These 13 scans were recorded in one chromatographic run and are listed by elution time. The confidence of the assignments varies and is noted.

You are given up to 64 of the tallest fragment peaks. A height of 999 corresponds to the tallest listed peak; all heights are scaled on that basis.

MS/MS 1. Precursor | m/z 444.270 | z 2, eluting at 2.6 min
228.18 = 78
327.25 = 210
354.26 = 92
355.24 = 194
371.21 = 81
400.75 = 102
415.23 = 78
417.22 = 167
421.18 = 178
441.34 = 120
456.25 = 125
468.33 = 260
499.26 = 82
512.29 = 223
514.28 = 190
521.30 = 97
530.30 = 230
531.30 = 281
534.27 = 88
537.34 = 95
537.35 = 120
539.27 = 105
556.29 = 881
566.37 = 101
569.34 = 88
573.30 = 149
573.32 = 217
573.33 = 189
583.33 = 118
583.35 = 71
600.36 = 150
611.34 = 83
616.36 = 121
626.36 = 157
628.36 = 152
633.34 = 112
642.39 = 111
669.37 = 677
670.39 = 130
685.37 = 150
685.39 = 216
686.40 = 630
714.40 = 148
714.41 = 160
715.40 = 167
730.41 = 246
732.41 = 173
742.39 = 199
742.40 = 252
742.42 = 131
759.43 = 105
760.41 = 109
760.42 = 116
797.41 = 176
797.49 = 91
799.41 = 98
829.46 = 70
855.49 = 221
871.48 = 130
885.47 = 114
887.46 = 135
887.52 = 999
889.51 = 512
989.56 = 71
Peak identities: no ion series assigned
Peptide call: not identified

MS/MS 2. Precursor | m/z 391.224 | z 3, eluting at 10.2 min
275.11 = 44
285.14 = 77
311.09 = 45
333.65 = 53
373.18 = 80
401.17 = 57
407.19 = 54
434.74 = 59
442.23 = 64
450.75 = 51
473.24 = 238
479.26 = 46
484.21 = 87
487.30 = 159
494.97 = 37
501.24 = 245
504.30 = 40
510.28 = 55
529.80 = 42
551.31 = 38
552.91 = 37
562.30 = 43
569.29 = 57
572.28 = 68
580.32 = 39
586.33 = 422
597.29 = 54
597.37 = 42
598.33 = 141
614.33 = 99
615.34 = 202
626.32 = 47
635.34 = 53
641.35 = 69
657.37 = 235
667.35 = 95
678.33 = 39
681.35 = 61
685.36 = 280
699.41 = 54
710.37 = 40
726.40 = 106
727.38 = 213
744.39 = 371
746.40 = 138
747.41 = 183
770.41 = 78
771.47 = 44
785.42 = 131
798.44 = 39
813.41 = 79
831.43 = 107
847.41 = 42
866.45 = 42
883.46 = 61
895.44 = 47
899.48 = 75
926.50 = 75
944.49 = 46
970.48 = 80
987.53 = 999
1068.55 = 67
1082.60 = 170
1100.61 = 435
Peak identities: 487.30: y4, 744.39: y6 +EQ, 450.75: y7 2+ +R, 987.53: y8 +S, 1100.61: y9 +L, 685.36: b6, 798.44: b7 +I, 598.33: y5-NH3, 727.38: y6-NH3, 883.46: y7-NH3, 1082.60: y9-H2O, 667.35: b6-H2O, 586.33: p 2+, 373.18: internal SRE, 501.24: internal SREQ
Peptide call: ALSREQIAQR
Conf.: 0.65

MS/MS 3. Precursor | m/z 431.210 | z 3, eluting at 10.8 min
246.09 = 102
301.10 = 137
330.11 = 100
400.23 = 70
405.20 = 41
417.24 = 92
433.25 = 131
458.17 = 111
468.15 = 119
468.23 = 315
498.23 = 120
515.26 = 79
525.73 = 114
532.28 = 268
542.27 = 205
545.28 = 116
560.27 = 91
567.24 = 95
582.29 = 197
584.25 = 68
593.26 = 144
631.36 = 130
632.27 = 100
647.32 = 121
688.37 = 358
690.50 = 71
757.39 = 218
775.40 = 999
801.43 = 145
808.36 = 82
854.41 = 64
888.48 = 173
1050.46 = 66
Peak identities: 532.28: y4, 631.36: y5 +V, 688.37: y6 +G, 775.40: y7 +S, 468.23: y8 2+ +C[Carbamidomethyl], 1050.46: y9 +D, 525.73: y9 2+, 400.23: y3-H2O, 515.26: y4-NH3, 757.39: y7-H2O
Peptide call: GALDC[Carbamidomethyl]SGVNDRK
Conf.: 0.99
Explained intensity: 50%
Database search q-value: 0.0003

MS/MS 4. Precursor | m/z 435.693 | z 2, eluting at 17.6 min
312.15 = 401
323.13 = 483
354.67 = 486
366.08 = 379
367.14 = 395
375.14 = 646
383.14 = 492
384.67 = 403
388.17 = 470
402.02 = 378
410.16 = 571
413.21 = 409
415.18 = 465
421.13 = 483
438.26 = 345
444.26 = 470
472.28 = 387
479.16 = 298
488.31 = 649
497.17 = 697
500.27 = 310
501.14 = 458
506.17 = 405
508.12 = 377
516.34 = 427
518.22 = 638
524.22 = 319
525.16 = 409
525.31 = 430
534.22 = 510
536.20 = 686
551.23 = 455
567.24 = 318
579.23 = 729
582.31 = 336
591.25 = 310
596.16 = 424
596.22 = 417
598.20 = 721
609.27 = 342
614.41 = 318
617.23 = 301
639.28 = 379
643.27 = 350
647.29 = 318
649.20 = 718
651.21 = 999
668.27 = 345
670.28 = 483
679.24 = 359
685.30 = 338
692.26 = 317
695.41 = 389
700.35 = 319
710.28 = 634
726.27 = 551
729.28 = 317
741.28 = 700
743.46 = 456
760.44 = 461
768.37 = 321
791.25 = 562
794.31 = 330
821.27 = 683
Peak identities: no ion series assigned
Peptide call: unassigned

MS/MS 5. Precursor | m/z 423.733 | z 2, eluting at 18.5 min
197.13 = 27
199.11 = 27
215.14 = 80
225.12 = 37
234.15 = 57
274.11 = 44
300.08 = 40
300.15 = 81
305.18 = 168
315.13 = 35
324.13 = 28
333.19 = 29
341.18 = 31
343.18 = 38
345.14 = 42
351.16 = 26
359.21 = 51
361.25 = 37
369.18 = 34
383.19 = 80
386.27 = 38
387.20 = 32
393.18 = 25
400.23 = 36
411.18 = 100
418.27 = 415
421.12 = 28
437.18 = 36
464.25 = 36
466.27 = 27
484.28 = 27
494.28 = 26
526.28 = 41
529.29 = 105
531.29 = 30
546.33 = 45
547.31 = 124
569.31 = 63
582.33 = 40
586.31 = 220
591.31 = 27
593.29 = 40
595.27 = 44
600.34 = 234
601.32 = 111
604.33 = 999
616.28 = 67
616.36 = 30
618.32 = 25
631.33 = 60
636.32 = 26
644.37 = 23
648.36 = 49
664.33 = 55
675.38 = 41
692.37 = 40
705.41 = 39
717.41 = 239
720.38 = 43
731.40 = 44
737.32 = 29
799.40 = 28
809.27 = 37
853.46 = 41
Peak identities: no ion series assigned
Peptide call: unassigned

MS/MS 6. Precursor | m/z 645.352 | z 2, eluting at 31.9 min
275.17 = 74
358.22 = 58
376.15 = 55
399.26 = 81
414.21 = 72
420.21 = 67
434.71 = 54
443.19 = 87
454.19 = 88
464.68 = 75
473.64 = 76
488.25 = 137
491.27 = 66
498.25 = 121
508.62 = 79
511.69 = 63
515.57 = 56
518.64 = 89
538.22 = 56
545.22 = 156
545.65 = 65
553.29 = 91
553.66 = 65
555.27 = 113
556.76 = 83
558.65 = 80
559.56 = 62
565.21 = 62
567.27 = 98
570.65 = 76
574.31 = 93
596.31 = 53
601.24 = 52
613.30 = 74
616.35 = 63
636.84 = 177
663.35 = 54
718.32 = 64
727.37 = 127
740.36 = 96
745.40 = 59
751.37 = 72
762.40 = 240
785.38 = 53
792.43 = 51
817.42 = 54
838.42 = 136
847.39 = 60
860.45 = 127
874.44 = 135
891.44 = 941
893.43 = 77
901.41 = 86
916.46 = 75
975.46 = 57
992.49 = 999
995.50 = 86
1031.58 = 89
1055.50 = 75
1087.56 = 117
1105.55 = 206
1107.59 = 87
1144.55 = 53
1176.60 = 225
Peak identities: no ion series assigned
Peptide call: not identified

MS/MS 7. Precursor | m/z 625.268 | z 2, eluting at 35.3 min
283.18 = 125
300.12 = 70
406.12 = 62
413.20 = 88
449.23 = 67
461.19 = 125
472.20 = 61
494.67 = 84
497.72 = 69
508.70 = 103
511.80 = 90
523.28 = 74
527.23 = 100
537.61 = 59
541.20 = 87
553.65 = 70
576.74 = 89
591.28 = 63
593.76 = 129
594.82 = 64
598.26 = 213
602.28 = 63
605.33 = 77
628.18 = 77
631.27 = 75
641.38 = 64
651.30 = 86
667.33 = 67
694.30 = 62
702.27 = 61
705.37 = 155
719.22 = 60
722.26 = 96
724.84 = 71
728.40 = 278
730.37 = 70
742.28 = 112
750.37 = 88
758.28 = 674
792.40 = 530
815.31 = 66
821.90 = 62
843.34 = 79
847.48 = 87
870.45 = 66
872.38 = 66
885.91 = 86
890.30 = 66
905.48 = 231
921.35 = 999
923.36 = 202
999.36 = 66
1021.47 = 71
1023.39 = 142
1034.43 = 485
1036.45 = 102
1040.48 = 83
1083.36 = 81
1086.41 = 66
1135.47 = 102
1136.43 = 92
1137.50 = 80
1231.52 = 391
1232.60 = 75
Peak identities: no ion series assigned
Peptide call: no reliable match

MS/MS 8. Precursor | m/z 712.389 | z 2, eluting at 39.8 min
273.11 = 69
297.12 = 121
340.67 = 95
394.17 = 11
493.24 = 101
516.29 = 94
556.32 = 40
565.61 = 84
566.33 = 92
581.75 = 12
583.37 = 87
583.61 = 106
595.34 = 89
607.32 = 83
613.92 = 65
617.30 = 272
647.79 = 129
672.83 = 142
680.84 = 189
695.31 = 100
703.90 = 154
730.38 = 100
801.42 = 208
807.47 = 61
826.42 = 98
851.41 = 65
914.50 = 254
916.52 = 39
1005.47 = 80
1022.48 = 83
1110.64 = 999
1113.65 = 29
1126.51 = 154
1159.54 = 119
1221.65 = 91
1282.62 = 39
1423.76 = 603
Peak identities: 617.30: y7, 730.38: y8 +I, 801.42: y9 +A, 914.50: y10 +L, 1110.64: y12 +PV, 807.47: b8, 1221.65: y13-NH3, 297.12: b3-NH3, 394.17: b4-NH3, 493.24: b5-NH3, 1423.76: p
Peptide call: QGQPVLAIGSPGGSR
Conf.: 0.90
Explained intensity: 55%
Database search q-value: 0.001

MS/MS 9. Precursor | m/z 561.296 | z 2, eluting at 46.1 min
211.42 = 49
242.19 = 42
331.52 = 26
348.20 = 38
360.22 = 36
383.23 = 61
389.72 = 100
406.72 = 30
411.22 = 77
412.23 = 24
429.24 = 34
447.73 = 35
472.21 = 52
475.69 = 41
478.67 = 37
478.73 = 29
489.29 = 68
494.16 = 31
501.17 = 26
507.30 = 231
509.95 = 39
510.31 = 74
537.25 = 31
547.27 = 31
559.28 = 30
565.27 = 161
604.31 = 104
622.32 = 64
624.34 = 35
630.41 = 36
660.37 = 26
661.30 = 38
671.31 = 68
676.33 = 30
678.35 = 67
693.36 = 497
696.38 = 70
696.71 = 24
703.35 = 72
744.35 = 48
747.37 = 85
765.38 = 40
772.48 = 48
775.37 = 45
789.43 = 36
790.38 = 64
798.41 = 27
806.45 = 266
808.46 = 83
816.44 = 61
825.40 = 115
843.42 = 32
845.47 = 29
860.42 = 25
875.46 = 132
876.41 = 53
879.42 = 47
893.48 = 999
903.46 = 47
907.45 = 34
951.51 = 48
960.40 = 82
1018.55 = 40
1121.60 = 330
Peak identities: no ion series assigned
Peptide call: unidentified

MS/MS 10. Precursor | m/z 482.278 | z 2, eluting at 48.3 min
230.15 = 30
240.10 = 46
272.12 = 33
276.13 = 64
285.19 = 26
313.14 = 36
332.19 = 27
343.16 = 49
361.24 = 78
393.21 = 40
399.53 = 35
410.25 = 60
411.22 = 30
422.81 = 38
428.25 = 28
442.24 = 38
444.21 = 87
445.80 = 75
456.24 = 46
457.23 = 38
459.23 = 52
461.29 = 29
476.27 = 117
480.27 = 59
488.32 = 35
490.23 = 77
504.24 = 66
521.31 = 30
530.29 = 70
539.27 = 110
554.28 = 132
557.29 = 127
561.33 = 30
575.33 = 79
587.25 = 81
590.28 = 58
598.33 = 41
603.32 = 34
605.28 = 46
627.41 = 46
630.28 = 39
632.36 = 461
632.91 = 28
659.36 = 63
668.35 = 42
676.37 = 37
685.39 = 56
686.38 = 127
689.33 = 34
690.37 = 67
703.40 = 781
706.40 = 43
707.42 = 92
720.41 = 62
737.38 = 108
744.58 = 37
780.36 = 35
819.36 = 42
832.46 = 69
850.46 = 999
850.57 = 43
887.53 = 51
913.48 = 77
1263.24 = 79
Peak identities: no ion series assigned
Peptide call: none found

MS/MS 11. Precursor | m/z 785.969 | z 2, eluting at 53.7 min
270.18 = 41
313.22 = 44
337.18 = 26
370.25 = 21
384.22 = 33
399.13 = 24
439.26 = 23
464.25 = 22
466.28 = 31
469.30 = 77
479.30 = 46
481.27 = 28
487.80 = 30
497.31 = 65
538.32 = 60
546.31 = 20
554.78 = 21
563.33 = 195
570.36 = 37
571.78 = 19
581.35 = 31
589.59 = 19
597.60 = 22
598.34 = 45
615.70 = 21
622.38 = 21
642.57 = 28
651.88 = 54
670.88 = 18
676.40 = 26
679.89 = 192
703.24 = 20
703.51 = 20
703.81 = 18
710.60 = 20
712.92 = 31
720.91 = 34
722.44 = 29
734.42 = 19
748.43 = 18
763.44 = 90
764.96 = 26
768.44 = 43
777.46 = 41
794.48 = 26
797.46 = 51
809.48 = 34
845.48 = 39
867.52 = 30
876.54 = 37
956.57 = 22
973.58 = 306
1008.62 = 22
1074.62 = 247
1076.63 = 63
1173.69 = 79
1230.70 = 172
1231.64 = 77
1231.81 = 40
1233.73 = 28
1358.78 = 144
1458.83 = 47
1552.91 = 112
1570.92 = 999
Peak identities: 466.28: y3 +YRK, 563.33: y4 +P, 676.40: y5 +I, 763.44: y6 +S, 876.54: y7 +L, 973.58: y8 +P, 1074.62: y9 +T, 1173.69: y10 +V, 1230.70: y11 +G, 1358.78: y13 +GA, 679.89: y13 2+, 270.18: b3 +IVG, 497.31: b6 +AGV, 598.34: b7 +T, 1008.62: b11, 712.92: b14 2+ +PYR, 546.31: y4-NH3, 956.57: y8-NH3, 670.88: y13-H2O 2+, 720.91: y14-NH3 2+, 479.30: b6-H2O, 570.36: a7, 777.46: p-NH3 2+
Peptide call: IVGAGVTPLSIPYRK
Conf.: 0.99
Explained intensity: 45%
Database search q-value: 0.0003

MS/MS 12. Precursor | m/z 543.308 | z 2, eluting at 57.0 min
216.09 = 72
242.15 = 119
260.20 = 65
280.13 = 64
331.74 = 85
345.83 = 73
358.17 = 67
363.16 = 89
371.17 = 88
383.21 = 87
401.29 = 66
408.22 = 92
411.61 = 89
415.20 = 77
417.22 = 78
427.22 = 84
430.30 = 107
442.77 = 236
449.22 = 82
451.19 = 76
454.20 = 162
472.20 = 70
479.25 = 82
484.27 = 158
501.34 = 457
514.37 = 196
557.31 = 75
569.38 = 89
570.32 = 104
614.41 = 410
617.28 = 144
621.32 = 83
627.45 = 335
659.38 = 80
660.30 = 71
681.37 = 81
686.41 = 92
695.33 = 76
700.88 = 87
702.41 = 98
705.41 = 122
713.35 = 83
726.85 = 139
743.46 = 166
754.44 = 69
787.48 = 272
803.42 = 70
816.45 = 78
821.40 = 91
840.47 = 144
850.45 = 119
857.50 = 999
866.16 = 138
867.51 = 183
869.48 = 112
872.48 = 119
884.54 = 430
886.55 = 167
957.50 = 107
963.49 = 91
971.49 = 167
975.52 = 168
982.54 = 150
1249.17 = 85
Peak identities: 401.29: y3 +ILR, 514.37: y4 +L, 627.45: y5 +L, 787.48: y6 +C[Carbamidomethyl], 884.54: y7 +P, 442.77: y7 2+, 867.51: y7-NH3
Peptide call: NSPC[Carbamidomethyl]LLILR
Conf.: 0.95
Explained intensity: 19%
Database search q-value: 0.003

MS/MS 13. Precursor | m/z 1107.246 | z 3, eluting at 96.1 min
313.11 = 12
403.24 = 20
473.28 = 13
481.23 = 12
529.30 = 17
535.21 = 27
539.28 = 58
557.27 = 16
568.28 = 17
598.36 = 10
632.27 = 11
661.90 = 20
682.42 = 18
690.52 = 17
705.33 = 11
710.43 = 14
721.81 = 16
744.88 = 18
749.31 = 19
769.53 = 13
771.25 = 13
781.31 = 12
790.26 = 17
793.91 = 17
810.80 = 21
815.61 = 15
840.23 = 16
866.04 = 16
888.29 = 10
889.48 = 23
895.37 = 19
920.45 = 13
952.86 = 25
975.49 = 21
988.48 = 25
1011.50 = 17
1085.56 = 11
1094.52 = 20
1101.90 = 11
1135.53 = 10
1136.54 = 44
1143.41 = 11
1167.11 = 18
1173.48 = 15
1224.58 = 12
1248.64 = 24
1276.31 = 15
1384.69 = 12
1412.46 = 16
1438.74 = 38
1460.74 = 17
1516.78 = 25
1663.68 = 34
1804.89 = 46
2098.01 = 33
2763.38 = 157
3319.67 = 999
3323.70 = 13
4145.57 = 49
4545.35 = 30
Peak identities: no ion series assigned
Peptide call: none found

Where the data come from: The protease here was trypsin. Measurements were performed with timsTOF Pro as the instrument.